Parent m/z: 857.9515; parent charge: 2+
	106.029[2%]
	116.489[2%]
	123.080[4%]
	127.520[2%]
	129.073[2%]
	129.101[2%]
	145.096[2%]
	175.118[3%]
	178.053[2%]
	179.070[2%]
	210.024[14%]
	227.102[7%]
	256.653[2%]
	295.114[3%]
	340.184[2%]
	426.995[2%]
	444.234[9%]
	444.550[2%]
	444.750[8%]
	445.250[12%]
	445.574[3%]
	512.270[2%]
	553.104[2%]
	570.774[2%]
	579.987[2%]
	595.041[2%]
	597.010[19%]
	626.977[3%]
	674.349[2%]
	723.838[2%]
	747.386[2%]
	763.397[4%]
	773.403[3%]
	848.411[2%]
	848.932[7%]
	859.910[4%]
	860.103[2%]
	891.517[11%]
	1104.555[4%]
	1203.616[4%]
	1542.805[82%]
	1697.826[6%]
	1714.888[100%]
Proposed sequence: ATPEIVDNKDGTVTVR - 90%
Theoretical neutral mass: 1713.8897 Da
Mass error: -0.7 ppm
Explained intensity: 61%
Cleavages seen: 6 of 15
Stretches of unproven order: A1-T2, P3-I5, D7-K9, D10-G11, T12-V15
Ions assigned: y1 (175.118) | y7 (747.386) | y10 (1104.555) | y11 (1203.616) | y14 (1542.805) | b5 (512.270) | b11 2+ (570.774) | y14-NH3 2+ (763.397) | a2 (145.096) | precursor-H2O 2+ (848.932) | precursor (1714.888) | PEI internal (340.184)

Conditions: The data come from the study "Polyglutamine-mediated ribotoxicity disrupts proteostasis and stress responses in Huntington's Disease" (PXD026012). Species listed for the study: Homo sapiens and Mus musculus. Digestion of the proteins employed trypsin. Processing: isotope clusters collapsed and converted to charge 1; other peaks left as measured.